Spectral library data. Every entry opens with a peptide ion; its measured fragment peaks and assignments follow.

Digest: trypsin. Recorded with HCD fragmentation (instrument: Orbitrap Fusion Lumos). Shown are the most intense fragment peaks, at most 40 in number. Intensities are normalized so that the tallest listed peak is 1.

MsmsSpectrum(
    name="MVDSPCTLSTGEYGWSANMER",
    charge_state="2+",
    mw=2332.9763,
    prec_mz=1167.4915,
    mzs=[158.099, 175.119, 201.069, 203.066, 203.121, 231.116, 284.106, 302.117, 304.161, 346.143, 389.149, 415.200, 433.174, 435.202, 484.222, 502.232, 539.210, 549.244, 599.250, 615.262, 620.281, 698.319, 707.314, 734.284, 829.358, 847.368, 893.390, 942.910, 950.414, 957.526, 1113.476, 1242.522, 1299.541, 1400.587, 1451.602, 1469.609, 1487.619, 1600.694, 1701.745, 1902.796],
    intensities=[0.109, 0.173, 0.097, 0.126, 0.449, 0.237, 0.170, 0.190, 0.084, 0.223, 0.083, 0.118, 0.201, 0.149, 0.113, 0.108, 0.109, 0.313, 0.132, 0.093, 0.260, 0.091, 0.854, 0.088, 0.157, 0.169, 0.183, 0.120, 0.705, 0.151, 0.534, 0.197, 0.631, 0.427, 0.079, 0.085, 1.000, 0.128, 0.082, 0.100],
    label=["", "y1+", "internal-PC", "internal-DS", "a2+", "b2+", "internal-PCT-H2O", "internal-PCT", "y2+", "b3+", "internal-SPCT", "internal-PCTL", "b4+", "y3+", "", "internal-PCTLS", "", "y4+", "", "", "y5+", "", "y6+", "b7+", "b8-H2O+", "b8+", "y7+", "", "y8+", "", "y9+", "y10+", "y11+", "y12+", "", "y13-H2O+", "y13+", "y14+", "y15+", ""]
)
Match confidence: high